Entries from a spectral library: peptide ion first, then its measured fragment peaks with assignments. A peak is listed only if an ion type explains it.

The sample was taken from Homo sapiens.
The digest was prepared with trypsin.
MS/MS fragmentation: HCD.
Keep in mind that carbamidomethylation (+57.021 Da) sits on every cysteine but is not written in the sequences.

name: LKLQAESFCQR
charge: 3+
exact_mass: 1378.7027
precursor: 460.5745
mz_values: [120.081, 463.206, 697.305, 175.118, 610.274, 102.055, 303.176, 242.149, 286.150, 133.043, 446.180, 242.185, 101.071, 313.185, 826.340, 808.334, 201.086, 289.095, 158.092, 897.379, 173.091, 305.641, 879.378, 679.294, 112.087, 224.175, 466.301, 537.340]
intensity_values: [999, 841, 615, 420, 354, 252, 249, 180, 135, 130, 119, 117, 110, 86, 85, 80, 80, 77, 75, 74, 60, 57, 56, 52, 50, 43, 42, 39]
ann: ["immonium F", "y3", "y5", "y1", "y4", "immonium E", "y2", "internal-LQ", "y2-NH3", "immonium C(cam)", "y3-NH3", "b2", "immonium Q", "internal-LQA", "y6", "y6-H2O", "internal-AE", "internal-CQ", "y1-NH3", "y7", "internal-AE-CO", "y4++", "y7-H2O", "y5-H2O", "immonium R-NH3", "b2-H2O", "b4-NH3", "b5-NH3"]
Estimated probability: 0.95

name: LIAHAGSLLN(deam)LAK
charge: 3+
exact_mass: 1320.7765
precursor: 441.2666
mz_values: [129.102, 110.072, 199.180, 147.113, 446.261, 130.086, 218.150, 201.123, 331.234, 200.139, 887.522, 227.175, 650.360, 559.348, 322.185, 512.791, 300.155, 632.350, 435.268, 816.475, 280.139]
intensity_values: [999, 754, 657, 633, 462, 415, 407, 335, 245, 227, 198, 195, 193, 184, 160, 140, 118, 117, 110, 106, 104]
ann: ["y1-H2O", "immonium H", "a2", "y1", "y4", "y1-NH3", "y2", "y2-NH3", "y3", "y2-H2O", "y9", "b2", "b7", "y5", "internal-IAH", "y10++", "internal-N(deam)LA", "b7-H2O", "b4", "y8", "internal-AHA"]
Estimated probability: 0.99

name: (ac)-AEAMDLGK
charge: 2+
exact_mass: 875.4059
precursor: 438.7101
mz_values: [634.322, 432.245, 317.218, 204.134, 563.286, 114.055, 243.097, 763.365, 318.112, 745.356, 247.075, 129.102, 147.113, 282.147, 186.124, 130.086, 183.076, 173.092, 414.235, 201.087, 201.123, 447.153, 417.180, 175.090, 286.140, 203.084, 187.108, 545.277, 415.218, 229.118, 360.157]
intensity_values: [999, 816, 810, 799, 671, 646, 550, 354, 268, 236, 214, 204, 200, 132, 120, 100, 92, 79, 69, 66, 62, 56, 53, 52, 51, 50, 49, 46, 39, 23, 23]
ann: ["y6", "y4", "y3", "y2", "y5", "b1", "b2", "y7", "internal-AMD", "y7-H2O", "internal-MD", "y1-H2O", "y1", "y5++", "y2-H2O", "y1-NH3", "internal-EA-H2O", "internal-EA-CO", "y4-H2O", "internal-EA", "internal-DL-CO", "internal-EAMD", "internal-MDLG", "internal-AM-CO", "a3", "internal-AM", "y2-NH3", "y5-H2O", "y4-NH3", "internal-DL", "internal-MDL"]
Estimated probability: 0.99

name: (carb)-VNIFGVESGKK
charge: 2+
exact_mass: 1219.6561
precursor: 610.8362
mz_values: [115.087, 257.125, 129.102, 143.082, 851.464, 704.395, 200.139, 120.081, 419.261, 186.124, 147.113, 370.209, 332.229, 548.303, 273.156, 130.087, 275.208, 157.098, 240.098, 342.213, 964.541, 647.372, 228.134, 205.097, 402.198]
intensity_values: [999, 838, 753, 714, 612, 438, 378, 351, 248, 217, 194, 147, 144, 118, 114, 108, 102, 93, 92, 91, 77, 72, 70, 56, 48]
ann: ["a1", "b2", "y1-H2O", "b1", "y8", "y7", "internal-NI-CO", "immonium F", "y4", "internal-GK", "y1", "b3", "y3", "y5", "internal-SGK", "y1-NH3", "y2", "internal-GV", "b2-NH3", "a3", "y9", "y6", "internal-NI", "internal-FG", "internal-ESGK"]
Estimated probability: 0.99